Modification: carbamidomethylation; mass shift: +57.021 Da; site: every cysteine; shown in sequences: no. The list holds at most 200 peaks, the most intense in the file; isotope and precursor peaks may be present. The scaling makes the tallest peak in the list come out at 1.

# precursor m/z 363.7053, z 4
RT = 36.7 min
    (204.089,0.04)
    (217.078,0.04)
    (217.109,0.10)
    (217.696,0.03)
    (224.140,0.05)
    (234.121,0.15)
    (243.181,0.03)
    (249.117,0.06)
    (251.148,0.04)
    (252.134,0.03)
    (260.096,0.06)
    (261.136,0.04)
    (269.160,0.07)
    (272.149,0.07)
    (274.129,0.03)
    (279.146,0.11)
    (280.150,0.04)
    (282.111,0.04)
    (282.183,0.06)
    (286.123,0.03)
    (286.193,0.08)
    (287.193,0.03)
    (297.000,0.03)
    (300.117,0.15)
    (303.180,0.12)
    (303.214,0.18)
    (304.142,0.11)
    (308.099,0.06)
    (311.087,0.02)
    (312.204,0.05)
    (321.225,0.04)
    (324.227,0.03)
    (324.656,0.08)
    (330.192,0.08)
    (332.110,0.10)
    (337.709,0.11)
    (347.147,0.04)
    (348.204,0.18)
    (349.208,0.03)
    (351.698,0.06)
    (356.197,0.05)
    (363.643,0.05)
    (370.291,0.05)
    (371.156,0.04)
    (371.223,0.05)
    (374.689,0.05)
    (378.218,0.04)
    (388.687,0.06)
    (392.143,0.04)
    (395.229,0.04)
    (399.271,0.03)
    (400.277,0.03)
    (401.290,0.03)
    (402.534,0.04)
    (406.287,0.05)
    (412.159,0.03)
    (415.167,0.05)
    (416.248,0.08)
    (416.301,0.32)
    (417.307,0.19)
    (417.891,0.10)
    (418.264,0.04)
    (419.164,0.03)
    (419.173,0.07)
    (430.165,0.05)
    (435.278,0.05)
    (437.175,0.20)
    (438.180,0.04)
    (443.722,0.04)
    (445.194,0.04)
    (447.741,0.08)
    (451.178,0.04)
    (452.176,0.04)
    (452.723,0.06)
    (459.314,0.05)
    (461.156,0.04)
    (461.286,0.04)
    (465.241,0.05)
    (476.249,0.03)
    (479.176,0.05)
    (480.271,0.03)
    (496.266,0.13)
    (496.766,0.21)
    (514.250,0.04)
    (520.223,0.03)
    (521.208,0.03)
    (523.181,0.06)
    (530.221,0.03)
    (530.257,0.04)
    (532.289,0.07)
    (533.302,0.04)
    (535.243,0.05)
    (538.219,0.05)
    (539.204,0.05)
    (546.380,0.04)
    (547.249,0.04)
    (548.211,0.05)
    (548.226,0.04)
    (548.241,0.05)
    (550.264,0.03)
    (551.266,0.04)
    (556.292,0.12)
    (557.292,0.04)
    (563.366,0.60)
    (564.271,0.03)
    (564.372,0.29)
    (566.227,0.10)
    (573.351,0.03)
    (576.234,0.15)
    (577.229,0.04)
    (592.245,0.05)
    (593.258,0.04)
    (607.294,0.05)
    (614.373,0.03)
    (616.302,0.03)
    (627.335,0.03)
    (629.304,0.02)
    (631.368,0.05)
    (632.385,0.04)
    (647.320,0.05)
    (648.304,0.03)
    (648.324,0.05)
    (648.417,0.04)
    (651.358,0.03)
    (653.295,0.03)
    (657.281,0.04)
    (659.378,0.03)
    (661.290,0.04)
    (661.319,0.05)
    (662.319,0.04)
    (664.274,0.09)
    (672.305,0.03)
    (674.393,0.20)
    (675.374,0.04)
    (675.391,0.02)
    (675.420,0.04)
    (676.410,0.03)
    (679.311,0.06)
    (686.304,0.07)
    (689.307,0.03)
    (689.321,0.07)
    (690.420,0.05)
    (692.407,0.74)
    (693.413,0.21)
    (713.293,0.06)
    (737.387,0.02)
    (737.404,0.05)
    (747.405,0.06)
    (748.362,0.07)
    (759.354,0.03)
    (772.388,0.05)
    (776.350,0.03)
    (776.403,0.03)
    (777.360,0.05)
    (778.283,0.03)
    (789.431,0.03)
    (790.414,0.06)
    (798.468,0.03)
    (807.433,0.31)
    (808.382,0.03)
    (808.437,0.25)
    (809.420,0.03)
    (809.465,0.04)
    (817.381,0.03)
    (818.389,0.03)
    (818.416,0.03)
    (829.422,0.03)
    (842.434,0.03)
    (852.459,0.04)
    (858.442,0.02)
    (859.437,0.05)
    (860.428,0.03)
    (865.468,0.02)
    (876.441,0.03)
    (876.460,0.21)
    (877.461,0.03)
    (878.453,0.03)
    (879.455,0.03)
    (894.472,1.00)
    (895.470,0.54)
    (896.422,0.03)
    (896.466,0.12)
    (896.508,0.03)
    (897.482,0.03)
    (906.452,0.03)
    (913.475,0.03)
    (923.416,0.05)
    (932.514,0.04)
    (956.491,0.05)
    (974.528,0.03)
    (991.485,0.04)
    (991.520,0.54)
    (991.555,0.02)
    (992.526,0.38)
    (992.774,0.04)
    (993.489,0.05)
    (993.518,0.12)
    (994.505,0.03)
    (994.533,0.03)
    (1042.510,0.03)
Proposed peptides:
1) IPIHPSDEFLKR, probability 0.98
Modified residues: none; Molecular formula: C67H106N18O18; Precursor error: -0.8 ppm; Share of listed intensity explained: 51%
Interpreted peaks: y2 = 303.214, y3 = 416.301, y4 = 563.366, y4 2+ = 282.183, y5 = 692.407, y6 = 807.433, y7 = 894.472, y7 2+ = 447.741, y8 = 991.520, y8 2+ = 496.266, b3 = 324.227, b4 = 461.286, y3-NH3 = 399.271, y5-H2O = 674.393, y5-NH3 = 675.374, y5-H2O 2+ = 337.709, y6-H2O = 789.431, y6-NH3 = 790.414, y7-H2O = 876.460, int. IH = 251.148, int. PSD-H2O = 282.111, int. PSD = 300.117, int. SDE = 332.110, int. PIH = 348.204, int. DEF = 392.143, int. HPSD = 437.175, int. SDEF = 479.176, int. PIHPS = 532.289, int. PSDEF = 576.234, int. PIH M+1 = 349.208, y3 M+1 = 417.307, int. HPSD M+1 = 438.180, y4 M+1 = 564.372, y5-H2O M+1 = 675.391, y5 M+1 = 693.413, y6 M+1 = 808.437, y7-H2O M+1 = 877.461, y7 M+1 = 895.470, y7 M+2 = 896.466, y8 M+1 = 992.526

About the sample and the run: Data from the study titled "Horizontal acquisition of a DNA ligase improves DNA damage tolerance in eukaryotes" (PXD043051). Organism of origin: Adineta vaga. Experimental condition: material: whole animal soluble protein extract. The peptides come from proteins digested with trypsin. MS used: timsTOF Pro.